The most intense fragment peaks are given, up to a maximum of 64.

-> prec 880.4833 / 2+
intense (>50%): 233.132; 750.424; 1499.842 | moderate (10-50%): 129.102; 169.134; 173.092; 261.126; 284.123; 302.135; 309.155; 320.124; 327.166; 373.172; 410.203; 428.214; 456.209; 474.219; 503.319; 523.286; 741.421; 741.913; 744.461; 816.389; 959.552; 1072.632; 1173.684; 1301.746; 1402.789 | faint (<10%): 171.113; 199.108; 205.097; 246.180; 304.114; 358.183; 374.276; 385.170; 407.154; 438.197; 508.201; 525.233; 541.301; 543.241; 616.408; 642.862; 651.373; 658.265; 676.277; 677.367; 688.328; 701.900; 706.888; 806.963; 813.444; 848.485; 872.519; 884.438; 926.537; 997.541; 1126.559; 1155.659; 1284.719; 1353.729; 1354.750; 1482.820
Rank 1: M(+15.99)LPTQTISQGAIEKVK
Certainty: 99%
PTMs: oxidation on M1; Calculated mass: 1758.9550 Da; Precursor error: -1.7 ppm; Explained intensity: 72%; Taxon: Homo sapiens; Observed mass: 1758.952 Da; Stretches of unproven order: G10-A11, V15-K16
Peak labels:
- 129.102: y1-H2O
- 171.113: internal PT-CO
- 199.108: internal PT
- 233.132: a2
- 246.180: y2
- 261.126: b2
- 309.155: internal PTQ-H2O
- 327.166: internal PTQ
- 358.183: b3
- 374.276: y3
- 428.214: internal PTQT
- 503.319: y4
- 523.286: b5-CH4SO
- 541.301: internal PTQTI
- 616.408: y5
- 642.862: y12-NH3²⁺
- 651.373: y12²⁺
- 688.328: b6
- 701.900: y13²⁺
- 741.421: y14-H2O²⁺
- 741.913: y14-NH3²⁺
- 744.461: y7
- 750.424: y14²⁺
- 806.963: y15²⁺
- 848.485: p-CH4SO²⁺
- 872.519: y8
- 959.552: y9
- 1072.632: y10
- 1126.559: b11-H2O
- 1173.684: y11
- 1284.719: y12-NH3
- 1301.746: y12
- 1402.789: y13
- 1482.820: y14-NH3
- 1499.842: y14

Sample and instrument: The material is from Homo sapiens. Tandem mass spectra were obtained by HCD.